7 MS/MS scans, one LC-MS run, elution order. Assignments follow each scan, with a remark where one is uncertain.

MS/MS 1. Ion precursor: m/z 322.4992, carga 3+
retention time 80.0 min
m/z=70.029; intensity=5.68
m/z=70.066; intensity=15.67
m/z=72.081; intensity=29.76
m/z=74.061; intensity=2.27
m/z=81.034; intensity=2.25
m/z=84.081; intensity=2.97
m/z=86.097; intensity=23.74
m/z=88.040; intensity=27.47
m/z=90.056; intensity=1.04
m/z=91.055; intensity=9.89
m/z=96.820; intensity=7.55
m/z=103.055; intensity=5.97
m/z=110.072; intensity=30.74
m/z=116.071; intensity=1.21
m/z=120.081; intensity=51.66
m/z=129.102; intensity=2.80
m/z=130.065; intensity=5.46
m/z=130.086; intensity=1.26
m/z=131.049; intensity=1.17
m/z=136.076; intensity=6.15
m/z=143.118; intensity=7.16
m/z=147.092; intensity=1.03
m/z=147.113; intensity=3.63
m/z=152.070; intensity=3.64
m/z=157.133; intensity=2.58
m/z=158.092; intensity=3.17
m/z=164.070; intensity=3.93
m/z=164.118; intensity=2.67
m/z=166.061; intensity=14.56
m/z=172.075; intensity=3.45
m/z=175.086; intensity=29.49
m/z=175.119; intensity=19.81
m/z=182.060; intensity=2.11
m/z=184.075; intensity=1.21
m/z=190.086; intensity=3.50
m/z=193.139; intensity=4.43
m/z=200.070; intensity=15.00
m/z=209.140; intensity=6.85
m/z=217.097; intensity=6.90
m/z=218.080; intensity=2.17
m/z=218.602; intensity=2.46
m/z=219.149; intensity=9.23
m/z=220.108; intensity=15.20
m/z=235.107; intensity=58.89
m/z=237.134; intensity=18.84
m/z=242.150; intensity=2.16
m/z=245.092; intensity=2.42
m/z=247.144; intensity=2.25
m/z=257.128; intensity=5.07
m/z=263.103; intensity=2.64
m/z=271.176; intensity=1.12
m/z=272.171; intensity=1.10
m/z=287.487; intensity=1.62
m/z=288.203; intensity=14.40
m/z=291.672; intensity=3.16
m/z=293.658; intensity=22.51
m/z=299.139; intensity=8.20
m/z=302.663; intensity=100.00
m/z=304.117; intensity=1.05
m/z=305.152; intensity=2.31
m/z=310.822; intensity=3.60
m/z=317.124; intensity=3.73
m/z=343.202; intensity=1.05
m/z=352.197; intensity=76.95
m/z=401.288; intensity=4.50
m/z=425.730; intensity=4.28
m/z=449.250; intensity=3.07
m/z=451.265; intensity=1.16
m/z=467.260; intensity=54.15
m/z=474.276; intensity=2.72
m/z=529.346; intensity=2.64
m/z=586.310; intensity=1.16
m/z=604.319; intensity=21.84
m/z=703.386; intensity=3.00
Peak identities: none
Peptide call: unassigned

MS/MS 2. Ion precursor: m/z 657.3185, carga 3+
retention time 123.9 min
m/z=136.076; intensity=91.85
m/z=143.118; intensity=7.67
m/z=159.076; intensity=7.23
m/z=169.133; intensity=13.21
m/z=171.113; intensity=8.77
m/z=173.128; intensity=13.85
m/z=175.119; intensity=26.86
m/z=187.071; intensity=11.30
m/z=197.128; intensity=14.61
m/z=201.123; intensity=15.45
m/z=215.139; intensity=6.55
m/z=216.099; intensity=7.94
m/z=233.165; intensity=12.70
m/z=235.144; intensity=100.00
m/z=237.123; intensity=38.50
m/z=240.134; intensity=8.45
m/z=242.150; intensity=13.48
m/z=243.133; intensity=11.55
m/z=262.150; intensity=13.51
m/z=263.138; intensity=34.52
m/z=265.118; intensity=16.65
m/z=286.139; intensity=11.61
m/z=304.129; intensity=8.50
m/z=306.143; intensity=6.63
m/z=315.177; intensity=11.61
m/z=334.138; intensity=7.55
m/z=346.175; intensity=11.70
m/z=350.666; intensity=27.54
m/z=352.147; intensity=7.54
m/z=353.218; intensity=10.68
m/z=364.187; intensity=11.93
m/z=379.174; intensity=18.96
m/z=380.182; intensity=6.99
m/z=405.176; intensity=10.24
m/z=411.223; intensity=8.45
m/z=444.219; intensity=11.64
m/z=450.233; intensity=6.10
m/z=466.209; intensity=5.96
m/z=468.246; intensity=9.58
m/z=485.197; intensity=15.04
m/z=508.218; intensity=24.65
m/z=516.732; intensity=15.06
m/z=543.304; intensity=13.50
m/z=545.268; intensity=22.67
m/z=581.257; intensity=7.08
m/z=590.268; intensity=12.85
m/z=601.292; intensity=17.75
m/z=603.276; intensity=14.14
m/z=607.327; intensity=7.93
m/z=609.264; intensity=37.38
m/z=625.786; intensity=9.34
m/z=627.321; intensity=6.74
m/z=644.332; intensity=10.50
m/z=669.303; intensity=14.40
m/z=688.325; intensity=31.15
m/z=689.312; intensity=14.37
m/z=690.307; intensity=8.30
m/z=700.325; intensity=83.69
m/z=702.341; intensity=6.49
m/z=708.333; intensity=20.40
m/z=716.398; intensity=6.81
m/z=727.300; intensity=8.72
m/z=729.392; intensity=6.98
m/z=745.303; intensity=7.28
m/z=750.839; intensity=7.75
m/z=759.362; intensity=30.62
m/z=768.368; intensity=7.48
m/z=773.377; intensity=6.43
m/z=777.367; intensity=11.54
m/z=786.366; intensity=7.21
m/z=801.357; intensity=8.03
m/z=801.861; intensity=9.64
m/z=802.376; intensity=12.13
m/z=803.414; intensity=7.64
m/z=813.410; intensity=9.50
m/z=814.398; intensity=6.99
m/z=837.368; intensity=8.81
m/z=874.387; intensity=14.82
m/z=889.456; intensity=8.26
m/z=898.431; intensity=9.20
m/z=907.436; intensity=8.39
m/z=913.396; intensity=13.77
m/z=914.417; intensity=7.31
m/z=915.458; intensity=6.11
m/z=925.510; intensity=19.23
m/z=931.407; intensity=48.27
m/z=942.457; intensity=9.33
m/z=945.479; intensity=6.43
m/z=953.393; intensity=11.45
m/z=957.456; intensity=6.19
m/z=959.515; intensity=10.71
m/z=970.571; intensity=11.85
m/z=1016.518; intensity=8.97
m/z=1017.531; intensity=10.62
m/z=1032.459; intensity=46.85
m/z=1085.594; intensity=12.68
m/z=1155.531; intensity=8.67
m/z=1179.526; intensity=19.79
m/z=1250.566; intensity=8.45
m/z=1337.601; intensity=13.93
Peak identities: y1 175.12, y2 262.15, y5 603.28, y6 700.33, y6++ 350.67, y7 813.41, y8 942.46, b2 216.10, b8 745.30, b10 913.40, b12 1155.53, b8-H2O 727.30
Peptide call: SQNN(deam)GTAAPALELPPEDSR at M+2
Assignment confidence: favoured
Close rivals: SQN(deam)NGTAAPALELPPEDSR at M+2 [outside chance]

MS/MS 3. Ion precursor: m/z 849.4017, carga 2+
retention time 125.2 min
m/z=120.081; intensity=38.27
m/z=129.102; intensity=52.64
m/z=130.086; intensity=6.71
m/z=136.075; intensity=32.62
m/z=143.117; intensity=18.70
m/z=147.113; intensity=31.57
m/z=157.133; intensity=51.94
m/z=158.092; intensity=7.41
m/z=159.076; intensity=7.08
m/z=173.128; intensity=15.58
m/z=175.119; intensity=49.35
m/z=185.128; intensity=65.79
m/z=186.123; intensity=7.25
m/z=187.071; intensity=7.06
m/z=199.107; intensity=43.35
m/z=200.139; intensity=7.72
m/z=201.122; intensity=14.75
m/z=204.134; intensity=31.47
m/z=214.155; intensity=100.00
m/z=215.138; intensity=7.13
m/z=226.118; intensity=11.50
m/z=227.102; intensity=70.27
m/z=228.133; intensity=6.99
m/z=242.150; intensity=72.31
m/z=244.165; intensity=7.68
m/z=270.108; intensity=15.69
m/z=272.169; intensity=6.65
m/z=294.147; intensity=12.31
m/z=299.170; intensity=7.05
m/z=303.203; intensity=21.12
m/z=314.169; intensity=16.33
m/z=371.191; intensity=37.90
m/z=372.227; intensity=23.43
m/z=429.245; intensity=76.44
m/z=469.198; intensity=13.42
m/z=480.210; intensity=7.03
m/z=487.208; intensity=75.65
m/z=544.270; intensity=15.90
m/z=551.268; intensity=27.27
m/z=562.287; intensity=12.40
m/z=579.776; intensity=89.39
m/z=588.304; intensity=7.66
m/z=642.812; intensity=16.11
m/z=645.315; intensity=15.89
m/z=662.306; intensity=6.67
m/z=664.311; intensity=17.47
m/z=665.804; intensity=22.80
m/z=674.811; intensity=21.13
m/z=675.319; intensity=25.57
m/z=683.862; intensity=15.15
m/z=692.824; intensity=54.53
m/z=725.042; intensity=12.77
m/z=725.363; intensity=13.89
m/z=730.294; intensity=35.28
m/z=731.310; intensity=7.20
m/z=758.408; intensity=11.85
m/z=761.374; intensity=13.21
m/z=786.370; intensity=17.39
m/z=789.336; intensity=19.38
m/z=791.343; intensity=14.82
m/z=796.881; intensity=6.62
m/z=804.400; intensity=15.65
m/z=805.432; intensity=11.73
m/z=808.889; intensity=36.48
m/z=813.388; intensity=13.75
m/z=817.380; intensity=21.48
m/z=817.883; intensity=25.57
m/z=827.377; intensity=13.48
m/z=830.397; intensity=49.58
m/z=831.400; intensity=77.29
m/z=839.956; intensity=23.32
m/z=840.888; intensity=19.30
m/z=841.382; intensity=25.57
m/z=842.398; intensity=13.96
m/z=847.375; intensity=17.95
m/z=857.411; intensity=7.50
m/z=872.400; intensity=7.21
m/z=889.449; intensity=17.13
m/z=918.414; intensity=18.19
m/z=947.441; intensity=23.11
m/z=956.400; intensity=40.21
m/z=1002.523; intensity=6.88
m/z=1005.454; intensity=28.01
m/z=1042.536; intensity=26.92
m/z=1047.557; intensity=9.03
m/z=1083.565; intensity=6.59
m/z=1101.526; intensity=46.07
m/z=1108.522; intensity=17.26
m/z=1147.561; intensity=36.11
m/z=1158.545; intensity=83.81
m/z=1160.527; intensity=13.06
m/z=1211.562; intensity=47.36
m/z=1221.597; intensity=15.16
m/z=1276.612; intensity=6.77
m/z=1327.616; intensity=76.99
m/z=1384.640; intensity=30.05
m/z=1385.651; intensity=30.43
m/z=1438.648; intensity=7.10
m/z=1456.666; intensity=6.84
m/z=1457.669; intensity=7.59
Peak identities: y1 147.11, y3 372.23, y4 544.27, y5 645.32, y6 758.41, y7 889.45, y10 1158.55, y10++ 579.78, y12 1384.64, y12++ 692.82, b2 185.13, b3 314.17, y1-H2O 129.10, y1-NH3 130.09, a2 157.13, prec-NH3++ 840.89, int PGD 270.11, y12 13C 1385.65
Peptide call: ALEPEPGDMLTD(cam)PQK
Assignment confidence: outside chance
Close rivals: ALEPEPGDMLTDPQK(cam) [outside chance]
The site of the modification is ambiguous.

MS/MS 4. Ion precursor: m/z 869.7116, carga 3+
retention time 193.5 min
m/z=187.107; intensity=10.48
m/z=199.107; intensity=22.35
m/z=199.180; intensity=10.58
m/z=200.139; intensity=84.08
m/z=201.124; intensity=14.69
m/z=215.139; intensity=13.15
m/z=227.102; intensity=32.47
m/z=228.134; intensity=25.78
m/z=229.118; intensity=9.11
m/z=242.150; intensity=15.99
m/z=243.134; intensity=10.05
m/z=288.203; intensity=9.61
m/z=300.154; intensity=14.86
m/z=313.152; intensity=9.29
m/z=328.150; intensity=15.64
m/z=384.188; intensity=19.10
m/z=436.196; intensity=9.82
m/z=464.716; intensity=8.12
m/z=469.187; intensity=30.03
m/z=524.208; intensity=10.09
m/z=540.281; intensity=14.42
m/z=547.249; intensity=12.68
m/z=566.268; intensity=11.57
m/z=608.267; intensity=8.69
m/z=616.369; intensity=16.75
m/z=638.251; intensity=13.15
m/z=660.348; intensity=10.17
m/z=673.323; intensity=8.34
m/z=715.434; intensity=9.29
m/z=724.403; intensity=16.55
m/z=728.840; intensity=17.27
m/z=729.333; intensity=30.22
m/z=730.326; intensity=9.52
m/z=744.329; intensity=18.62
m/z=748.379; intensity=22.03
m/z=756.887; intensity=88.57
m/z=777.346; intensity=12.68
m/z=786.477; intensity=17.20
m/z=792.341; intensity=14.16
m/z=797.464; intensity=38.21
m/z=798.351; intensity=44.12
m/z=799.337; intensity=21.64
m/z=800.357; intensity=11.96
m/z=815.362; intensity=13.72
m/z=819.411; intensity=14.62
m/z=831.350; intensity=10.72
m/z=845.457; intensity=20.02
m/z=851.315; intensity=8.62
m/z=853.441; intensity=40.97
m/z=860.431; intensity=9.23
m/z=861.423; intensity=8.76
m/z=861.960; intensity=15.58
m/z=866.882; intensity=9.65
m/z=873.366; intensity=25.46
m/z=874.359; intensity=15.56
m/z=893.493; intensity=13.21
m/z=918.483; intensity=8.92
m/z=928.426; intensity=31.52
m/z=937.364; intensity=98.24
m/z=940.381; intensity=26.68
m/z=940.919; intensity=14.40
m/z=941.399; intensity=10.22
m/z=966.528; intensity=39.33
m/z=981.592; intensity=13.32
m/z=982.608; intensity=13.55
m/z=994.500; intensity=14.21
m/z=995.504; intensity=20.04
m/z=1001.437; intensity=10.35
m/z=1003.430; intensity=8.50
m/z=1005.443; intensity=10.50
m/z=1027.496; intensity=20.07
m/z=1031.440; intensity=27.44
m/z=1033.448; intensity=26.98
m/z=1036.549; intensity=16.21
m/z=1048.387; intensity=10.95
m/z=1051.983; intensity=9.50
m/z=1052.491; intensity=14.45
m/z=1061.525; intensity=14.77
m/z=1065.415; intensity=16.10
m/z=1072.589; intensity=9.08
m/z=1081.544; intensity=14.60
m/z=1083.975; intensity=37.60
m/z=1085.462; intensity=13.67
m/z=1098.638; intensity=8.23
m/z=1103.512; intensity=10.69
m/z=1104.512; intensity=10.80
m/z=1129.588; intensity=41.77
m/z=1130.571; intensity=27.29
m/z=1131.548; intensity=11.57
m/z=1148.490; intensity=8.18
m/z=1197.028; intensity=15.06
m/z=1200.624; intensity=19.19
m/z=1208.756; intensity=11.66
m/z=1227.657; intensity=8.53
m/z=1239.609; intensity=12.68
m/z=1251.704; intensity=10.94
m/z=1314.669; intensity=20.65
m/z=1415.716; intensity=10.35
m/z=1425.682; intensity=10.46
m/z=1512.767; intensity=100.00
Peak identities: none
Peptide call: no confident match

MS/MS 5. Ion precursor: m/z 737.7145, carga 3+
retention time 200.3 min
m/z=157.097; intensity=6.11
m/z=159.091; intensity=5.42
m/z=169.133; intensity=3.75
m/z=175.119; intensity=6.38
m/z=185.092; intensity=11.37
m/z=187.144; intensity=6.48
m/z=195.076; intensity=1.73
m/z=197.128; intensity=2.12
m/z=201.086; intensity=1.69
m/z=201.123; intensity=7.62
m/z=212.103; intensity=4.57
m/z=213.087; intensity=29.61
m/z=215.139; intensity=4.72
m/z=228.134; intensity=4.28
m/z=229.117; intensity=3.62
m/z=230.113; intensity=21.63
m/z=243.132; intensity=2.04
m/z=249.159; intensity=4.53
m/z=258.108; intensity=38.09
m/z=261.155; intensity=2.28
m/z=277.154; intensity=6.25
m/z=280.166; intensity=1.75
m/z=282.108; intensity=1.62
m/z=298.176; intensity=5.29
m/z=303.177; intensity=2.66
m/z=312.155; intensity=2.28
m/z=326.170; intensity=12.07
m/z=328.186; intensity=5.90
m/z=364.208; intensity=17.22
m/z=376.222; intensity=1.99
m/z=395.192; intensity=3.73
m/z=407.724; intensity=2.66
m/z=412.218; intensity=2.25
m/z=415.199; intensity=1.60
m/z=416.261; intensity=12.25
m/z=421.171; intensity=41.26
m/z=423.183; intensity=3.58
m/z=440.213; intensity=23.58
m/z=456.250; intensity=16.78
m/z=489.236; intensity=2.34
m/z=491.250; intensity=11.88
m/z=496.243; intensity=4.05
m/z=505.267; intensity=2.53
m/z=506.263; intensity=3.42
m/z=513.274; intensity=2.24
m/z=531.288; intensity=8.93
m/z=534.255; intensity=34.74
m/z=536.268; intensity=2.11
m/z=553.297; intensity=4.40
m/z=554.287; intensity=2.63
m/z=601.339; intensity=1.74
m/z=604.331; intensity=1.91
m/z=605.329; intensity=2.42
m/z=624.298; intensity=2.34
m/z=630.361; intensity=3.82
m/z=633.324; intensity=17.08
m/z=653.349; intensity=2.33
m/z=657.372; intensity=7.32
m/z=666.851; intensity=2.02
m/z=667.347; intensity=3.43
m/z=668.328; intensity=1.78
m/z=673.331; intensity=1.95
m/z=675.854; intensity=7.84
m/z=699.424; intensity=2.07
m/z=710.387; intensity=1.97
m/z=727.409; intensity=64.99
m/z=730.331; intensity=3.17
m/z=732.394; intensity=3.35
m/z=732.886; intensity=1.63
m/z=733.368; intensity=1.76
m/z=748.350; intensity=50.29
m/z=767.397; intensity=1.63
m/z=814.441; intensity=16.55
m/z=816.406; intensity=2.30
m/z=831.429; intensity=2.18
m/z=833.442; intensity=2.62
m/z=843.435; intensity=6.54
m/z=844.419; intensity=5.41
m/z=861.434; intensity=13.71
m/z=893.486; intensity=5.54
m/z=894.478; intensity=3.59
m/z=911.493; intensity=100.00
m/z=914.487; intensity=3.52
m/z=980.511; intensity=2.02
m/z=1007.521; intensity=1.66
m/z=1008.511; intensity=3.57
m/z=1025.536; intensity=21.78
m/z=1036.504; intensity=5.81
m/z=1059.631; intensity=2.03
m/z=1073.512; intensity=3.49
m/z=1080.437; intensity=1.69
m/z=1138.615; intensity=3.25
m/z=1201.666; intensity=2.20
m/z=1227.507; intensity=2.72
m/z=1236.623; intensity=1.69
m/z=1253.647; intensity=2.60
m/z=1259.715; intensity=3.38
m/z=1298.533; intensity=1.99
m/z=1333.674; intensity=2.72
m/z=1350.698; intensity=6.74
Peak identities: y1 175.12, y2 303.18, y3 416.26, y4 531.29, y5 630.36, y6 727.41, y6++ 364.21, y7 814.44, y7++ 407.72, y8 911.49, y8++ 456.25, y9 1025.54, y9++ 513.27, y10 1138.62, y11 1253.65, y12 1350.70, y12++ 675.85, y13++ 732.39, b2 258.11, b3 421.17, b4 534.26, b5 633.32, b6 748.35, b7 861.43, b9 1073.51, y6-NH3 710.39, y8-H2O 893.49, y9-H2O 1007.52, y9-NH3 1008.51, y11-NH3 1236.62, y12-NH3 1333.67, y12-H2O++ 666.85, a2 230.11, a4 506.26, a5 605.33, a7 833.44, int PS-CO 157.10, int PV-CO 169.13, int PS 185.09, int PV 197.13, int DL-CO 201.12, int NP 212.10, int PD 213.09, int IN 228.13, int DL 229.12, int YL-CO 249.16, int YL 277.15, int PVD 312.16, int DLP 326.17, int LVD 328.19, int YLV 376.22, int INPS 412.22, int PDIN 440.21, int YLVD 491.25, int EYLV 505.27, int PVDLQ 553.30, int PDINPS 624.30
Peptide call: (cam)-AEYLVDLPDINPSPVDLQR
Assignment confidence: favoured

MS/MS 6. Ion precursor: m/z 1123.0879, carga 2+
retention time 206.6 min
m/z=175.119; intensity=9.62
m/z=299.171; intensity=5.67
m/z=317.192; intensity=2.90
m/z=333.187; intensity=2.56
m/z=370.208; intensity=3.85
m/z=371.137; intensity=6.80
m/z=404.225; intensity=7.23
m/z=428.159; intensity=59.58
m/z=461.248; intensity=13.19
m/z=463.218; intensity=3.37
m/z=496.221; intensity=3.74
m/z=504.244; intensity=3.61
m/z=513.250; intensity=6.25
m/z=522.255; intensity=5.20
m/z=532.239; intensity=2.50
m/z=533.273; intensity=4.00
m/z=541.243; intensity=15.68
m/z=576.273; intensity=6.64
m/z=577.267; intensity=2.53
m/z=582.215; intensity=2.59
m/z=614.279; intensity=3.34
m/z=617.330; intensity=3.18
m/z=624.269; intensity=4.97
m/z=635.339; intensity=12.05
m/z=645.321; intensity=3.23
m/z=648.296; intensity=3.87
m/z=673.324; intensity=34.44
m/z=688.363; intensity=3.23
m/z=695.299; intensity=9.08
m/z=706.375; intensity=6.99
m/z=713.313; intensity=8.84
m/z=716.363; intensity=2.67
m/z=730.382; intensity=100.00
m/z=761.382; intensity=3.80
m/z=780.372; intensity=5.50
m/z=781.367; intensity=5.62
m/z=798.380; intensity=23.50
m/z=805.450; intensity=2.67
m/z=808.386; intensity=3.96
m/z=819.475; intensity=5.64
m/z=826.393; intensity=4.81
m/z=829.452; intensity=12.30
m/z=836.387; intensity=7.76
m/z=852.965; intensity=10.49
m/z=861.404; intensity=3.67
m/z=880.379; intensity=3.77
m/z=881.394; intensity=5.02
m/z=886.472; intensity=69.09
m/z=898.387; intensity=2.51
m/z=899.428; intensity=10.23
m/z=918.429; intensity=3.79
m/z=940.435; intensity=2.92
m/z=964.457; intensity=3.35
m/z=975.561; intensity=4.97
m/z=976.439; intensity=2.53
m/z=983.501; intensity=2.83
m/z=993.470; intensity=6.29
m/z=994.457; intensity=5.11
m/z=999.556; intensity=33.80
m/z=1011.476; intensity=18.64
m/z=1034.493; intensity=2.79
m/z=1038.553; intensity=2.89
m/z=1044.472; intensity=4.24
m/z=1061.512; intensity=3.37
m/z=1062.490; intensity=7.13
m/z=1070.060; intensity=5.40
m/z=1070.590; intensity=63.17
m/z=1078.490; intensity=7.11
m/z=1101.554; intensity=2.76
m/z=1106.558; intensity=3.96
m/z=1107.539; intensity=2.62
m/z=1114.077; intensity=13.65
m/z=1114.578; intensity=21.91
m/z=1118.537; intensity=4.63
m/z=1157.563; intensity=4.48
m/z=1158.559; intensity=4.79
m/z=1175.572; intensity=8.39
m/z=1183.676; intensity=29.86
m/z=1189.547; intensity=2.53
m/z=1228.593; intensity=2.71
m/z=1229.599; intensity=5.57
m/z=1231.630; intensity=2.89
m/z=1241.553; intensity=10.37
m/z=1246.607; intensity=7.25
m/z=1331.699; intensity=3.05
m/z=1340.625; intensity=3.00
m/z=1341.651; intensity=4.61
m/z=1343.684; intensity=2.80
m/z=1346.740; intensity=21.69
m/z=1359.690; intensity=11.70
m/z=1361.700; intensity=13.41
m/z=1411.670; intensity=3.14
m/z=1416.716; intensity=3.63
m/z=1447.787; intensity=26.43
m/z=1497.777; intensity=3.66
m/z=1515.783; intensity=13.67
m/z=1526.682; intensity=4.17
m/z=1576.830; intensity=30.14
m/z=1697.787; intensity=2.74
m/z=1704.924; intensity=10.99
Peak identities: y1 175.12, y3 317.19, y4 404.23, y7 730.38, y8 829.45, y9 886.47, y10 999.56, y11 1070.59, y12 1183.68, y13 1346.74, y14 1447.79, y15 1576.83, y16 1704.92, y16++ 852.97, b3 371.14, b4 428.16, b5 541.24, b7 798.38, b8 899.43, b9 1062.49, b10 1175.57, b11 1246.61, b12 1359.69, b13 1416.72, b14 1515.78, b7-H2O 780.37, b9-H2O 1044.47, b10-H2O 1157.56, b11-H2O 1228.59, b14-H2O 1497.78, a5 513.25, a9 1034.49, a12 1331.70, prec-H2O++ 1114.08, prec-NH3++ 1114.58, int KETY 522.26, b10-H2O 13C 1158.56
Peptide call: C(cam)LN(-nh3)GLKETYIALGVPTQSAAR
Assignment confidence: favoured

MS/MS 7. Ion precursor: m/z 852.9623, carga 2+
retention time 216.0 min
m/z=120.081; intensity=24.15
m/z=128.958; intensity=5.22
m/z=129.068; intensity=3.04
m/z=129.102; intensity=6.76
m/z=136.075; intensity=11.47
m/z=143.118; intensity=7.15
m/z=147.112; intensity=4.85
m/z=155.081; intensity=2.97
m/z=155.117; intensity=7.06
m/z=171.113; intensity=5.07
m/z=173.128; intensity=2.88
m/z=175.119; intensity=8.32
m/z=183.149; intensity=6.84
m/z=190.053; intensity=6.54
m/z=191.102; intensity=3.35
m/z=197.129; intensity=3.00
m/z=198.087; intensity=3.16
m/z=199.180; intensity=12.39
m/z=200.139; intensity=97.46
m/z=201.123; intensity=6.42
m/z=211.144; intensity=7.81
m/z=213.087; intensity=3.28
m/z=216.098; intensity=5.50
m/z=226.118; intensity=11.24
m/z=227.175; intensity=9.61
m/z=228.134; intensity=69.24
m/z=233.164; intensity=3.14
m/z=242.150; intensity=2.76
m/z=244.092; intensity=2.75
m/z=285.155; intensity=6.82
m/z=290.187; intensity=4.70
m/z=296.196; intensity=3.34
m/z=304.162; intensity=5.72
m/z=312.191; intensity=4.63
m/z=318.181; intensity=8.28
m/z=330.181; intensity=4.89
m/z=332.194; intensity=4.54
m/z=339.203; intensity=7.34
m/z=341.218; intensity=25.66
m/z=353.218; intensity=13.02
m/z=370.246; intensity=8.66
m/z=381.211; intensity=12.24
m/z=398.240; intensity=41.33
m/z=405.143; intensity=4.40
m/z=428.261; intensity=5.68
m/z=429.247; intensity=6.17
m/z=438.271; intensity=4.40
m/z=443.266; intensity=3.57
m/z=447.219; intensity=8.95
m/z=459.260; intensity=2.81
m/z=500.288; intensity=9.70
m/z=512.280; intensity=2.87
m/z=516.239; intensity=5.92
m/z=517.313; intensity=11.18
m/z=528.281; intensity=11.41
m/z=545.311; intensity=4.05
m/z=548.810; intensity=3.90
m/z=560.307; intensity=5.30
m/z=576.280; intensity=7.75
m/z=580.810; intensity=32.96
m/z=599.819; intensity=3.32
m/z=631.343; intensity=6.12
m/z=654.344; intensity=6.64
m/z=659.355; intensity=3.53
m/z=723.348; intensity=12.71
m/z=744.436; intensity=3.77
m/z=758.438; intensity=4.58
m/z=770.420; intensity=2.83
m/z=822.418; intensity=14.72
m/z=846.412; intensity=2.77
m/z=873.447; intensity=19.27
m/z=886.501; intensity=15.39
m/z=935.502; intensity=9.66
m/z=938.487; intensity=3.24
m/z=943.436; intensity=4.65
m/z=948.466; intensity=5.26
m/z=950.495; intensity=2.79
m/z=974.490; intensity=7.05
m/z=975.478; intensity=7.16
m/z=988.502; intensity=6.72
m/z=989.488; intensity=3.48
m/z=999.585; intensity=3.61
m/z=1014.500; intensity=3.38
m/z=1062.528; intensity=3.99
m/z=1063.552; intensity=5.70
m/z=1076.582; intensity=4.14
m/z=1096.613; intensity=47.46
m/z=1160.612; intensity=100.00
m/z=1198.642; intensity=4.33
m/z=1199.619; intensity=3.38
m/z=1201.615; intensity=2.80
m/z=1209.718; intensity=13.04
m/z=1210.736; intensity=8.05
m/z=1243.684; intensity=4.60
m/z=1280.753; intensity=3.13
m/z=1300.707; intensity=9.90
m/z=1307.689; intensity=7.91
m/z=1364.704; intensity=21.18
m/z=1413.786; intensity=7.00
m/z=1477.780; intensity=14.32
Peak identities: y1 147.11, y5 429.25, y6 576.28, y7 723.35, y8 822.42, y9 935.50, y10 1063.55, y11 1160.61, y11++ 580.81, y12 1307.69, y12++ 654.34, y13 1364.70, y14 1477.78, b2 228.13, b3 341.22, b4 398.24, b5 545.31, b7 770.42, y1-H2O 129.10, y2-NH3 201.12, y6-CH4SO 512.28, y7-CH4SO 659.36, y11-CH4SO 1096.61, y11-CH4SO++ 548.81, y12-CH4SO 1243.68, y13-CH4SO 1300.71, y14-CH4SO 1413.79, a2 200.14, a4 370.25, a5 517.31, int LG-CO 143.12, int GP 155.08, int LG 171.11, int IL-CO 199.18, int PQ 226.12, int IL 227.18, int QI 242.15, int LGF 318.18, int PQI 339.20, int PQIV 438.27, imm F 120.08
Peptide call: (cam)-GILGFPQIVFM(ox)GGPAK
Assignment confidence: favoured

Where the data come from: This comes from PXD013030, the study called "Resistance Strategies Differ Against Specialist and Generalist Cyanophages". The sample: organism: Synechococcus; treatment: cyanophage infection. The digestion used trypsin. Run on Q Exactive, fragmented with HCD.